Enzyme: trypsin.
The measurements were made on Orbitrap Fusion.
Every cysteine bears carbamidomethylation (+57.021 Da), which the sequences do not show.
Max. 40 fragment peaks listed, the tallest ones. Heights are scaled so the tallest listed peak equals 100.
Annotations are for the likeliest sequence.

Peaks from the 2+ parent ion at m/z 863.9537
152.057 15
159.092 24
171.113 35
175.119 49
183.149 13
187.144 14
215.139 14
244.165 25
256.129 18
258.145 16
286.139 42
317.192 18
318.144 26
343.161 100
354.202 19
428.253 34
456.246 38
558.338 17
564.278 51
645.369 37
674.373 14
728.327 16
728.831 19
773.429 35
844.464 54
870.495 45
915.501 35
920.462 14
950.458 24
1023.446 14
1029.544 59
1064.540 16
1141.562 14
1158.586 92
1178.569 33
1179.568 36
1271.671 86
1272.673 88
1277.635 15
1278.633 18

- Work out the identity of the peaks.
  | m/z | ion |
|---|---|
| 171.113 | internal-GL |
| 175.119 | y1+ |
| 258.145 | a3+ |
| 286.139 | b3+ |
| 317.192 | y3+ |
| 343.161 | b4+ |
| 428.253 | a5+ |
| 456.246 | b5+ |
| 558.338 | y6+ |
| 645.369 | y7+ |
| 773.429 | y8+ |
| 844.464 | y9+ |
| 915.501 | y10+ |
| 1029.544 | y11+ |
| 1064.540 | b11-H2O+ |
| 1141.562 | y12-NH3+ |
| 1158.586 | y12+ |
| 1271.671 | y13+ |
| 1272.673 | y13+ isotope |

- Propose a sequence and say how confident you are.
  DGLGIIENAAQSGALAAR
Probability correct: 99%
Likely interfering peptide: FSTLVDITAVDYPER, 2+, precursor 863.44. Ions: y4+ 564.278, y8+ 950.458, y10+ 1178.569, y11+ 1277.635